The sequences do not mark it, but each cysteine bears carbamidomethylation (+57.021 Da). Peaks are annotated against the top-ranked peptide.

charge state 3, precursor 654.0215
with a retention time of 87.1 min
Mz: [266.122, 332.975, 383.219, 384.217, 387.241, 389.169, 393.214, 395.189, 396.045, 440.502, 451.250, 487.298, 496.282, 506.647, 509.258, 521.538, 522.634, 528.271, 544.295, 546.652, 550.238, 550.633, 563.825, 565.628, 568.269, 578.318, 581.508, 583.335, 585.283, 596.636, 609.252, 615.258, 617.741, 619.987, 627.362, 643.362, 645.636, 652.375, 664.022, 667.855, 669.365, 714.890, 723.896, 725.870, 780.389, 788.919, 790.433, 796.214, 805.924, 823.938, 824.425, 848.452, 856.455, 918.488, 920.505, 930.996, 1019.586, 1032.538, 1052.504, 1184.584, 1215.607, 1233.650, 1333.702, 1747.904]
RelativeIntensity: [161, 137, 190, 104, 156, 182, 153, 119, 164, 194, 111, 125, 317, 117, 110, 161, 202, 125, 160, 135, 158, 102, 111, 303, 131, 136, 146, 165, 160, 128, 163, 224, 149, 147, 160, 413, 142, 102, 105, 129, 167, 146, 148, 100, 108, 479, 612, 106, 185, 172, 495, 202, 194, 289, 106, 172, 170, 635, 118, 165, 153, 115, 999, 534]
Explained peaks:
383.219,y3
643.362,y5
790.433,y6
918.488,y7
1032.538,y8
1333.702,y11
723.896,y12^2
823.938,y14^2
1747.904,y15
930.996,y16^2
627.362,b6
1215.607,y10-NH3
714.890,y12-H2O^2
496.282,b5-H2O
Plausible peptides:
- VLTAELTSINQFFLHAR (very high, 99%)
PTMs: none; Chemical formula: C90H142N24O25; Theoretical neutral mass: 1959.0578 Da; Intensity explained: 38%; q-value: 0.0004; Observed mass: 1959.043 Da

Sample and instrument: For digestion, trypsin was used. Acquisition was done on timsTOF Pro.